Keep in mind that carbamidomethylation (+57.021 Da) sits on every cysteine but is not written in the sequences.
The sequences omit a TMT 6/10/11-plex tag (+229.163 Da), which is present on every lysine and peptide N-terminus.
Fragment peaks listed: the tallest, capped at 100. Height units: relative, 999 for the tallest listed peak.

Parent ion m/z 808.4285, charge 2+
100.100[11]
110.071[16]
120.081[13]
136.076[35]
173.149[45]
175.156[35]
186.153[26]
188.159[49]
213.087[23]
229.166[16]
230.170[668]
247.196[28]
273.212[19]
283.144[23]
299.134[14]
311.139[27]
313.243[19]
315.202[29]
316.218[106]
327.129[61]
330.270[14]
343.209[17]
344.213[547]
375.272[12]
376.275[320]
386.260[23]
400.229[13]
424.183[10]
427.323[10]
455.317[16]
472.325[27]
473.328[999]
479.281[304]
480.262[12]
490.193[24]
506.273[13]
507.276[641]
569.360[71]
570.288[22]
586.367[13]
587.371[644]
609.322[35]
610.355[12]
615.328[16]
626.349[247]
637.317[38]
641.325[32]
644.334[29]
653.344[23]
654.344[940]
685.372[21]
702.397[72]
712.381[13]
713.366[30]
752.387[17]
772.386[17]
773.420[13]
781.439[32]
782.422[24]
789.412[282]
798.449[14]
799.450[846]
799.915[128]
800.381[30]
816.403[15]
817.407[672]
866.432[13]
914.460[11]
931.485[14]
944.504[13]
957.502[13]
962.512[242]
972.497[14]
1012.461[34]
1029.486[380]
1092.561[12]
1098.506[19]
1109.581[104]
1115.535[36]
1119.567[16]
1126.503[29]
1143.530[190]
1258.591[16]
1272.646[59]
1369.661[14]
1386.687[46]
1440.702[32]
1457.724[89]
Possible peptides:
#1 NYFYPDNPK | near certain, 99%
Calculated monoisotopic mass: 1614.8448 Da
Matched intensity: 90%
Bond coverage: 8 of 8
Neutral mass: 1614.842 Da
Peaks accounted for:
- 120.081: imm(F)
- 136.076: imm(Y)
- 213.087: int PD
- 230.170: intact tag
- 283.144: int YF-CO
- 311.139: int YF
- 316.218: a1+
- 327.129: int PDN
- 344.213: b1+
- 376.275: y1+
- 400.229: y5++
- 424.183: int PDNP
- 455.317: y2-H2O+
- 473.328: y2+
- 479.281: a2+
- 490.193: int YPDN
- 507.276: b2+
- 569.360: y3-H2O+
- 587.371: y3+
- 626.349: a3+
- 637.317: b3-NH3+
- 654.344: b3+
- 685.372: y4-NH3+
- 702.397: y4+
- 781.439: y5-H2O+
- 782.422: y5-NH3+
- 789.412: a4+
- 799.450: y5+
- 799.915: precursor-NH3++
- 800.381: b4-NH3+
- 817.407: b4+
- 914.460: b5+
- 944.504: y6-H2O+
- 962.512: y6+
- 1012.461: b6-NH3+
- 1029.486: b6+
- 1092.561: y7-NH3+
- 1109.581: y7+
- 1115.535: a7+
- 1126.503: b7-NH3+
- 1143.530: b7+
- 1272.646: y8+

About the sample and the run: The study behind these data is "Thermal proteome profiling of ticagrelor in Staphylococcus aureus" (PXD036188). Source organism: Staphylococcus aureus. Sample details: tmt mix: ticagrelor doses and temperatures (2D thermal proteome profiling). Protease for the digest: trypsin. Data were collected on Q Exactive.